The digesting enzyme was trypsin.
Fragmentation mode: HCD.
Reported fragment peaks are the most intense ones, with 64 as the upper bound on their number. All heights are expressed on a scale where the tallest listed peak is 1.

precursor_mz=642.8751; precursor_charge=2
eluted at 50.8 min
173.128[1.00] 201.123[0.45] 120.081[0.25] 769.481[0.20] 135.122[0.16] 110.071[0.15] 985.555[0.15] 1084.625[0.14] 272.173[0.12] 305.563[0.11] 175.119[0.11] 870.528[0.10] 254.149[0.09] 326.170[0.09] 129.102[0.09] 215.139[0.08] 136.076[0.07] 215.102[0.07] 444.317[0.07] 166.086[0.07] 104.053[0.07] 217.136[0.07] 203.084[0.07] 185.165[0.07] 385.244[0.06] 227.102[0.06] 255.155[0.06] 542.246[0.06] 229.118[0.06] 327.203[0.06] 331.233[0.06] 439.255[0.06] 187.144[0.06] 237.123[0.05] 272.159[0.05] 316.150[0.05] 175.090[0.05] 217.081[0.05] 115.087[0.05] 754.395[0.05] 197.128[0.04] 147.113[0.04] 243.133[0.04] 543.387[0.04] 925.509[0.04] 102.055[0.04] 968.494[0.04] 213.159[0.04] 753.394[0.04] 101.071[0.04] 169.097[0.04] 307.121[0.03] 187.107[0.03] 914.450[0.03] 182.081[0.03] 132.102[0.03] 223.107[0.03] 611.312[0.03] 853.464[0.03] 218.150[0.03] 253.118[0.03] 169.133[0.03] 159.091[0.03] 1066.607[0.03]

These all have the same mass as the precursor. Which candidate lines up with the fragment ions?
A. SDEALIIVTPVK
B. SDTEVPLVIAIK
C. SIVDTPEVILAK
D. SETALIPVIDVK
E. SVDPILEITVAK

SIVDTPEVILAK, listed as C.

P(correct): 99%
Peaks accounted for: 147.113 -> y1, 218.150 -> y2, 331.233 -> y3, 444.317 -> y4, 543.387 -> y5, 769.481 -> y7, 385.244 -> y7²⁺, 870.528 -> y8, 985.555 -> y9, 1084.625 -> y10, 201.123 -> b2, 129.102 -> y1-H2O, 1066.607 -> y10-H2O, 173.128 -> a2, 185.165 -> int(IV-CO), 187.107 -> int(VD-CO), 213.159 -> int(IV), 215.102 -> int(VD), 217.081 -> int(DT), 227.102 -> int(PE), 229.118 -> int(EV), 316.150 -> int(VDT), 326.170 -> int(PEV), 439.255 -> int(PEVI), 102.055 -> imm(E)